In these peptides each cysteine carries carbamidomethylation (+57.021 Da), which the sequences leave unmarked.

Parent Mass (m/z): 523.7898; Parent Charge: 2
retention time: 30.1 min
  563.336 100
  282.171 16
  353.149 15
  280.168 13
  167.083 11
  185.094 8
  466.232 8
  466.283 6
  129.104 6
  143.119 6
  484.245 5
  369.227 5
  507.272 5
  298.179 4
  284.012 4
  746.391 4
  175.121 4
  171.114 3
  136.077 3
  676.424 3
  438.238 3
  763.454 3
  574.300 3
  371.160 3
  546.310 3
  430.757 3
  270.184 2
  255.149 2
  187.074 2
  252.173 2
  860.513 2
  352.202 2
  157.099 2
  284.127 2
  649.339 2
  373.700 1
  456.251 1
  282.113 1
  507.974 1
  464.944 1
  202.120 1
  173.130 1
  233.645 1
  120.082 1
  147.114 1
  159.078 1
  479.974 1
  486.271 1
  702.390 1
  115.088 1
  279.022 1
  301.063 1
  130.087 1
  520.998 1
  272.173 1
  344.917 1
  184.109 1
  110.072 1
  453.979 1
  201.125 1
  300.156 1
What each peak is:
175.12,y(1)
272.17,y(2)
369.23,y(3)
466.28,y(4)
563.34,y(5)
282.17,y(5)++
676.42,y(6)
763.45,y(7)
860.51,y(8)
430.76,y(8)++
187.07,b(2)
284.13,b(3)
371.16,b(4)
484.25,b(5)
255.15,y(2)-NH3
352.20,y(3)-NH3
546.31,y(5)-NH3
353.15,b(4)-H2O
466.23,b(5)-H2O
159.08,a(2)
456.25,a(5)
157.10,PS-CO internal
167.08,PS-H2O internal
173.13,SI-CO internal
185.09,PS internal
201.13,SI internal
280.17,PSI-H2O internal
298.18,PSI internal
Plausible peptides:
1. ADPSIPPPPR: confident, 99%
PTMs: none; Chemical formula: C47H75N13O14; Calculated monoisotopic mass: 1045.5556 Da; Precursor error: +9.0 ppm; Protein: Epidermal growth factor receptor kinase substrate 8 (EPS8, Q12929); Precursor neutral mass: 1045.565 Da

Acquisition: Sample origin: Homo sapiens. Fragmentation was carried out by HCD.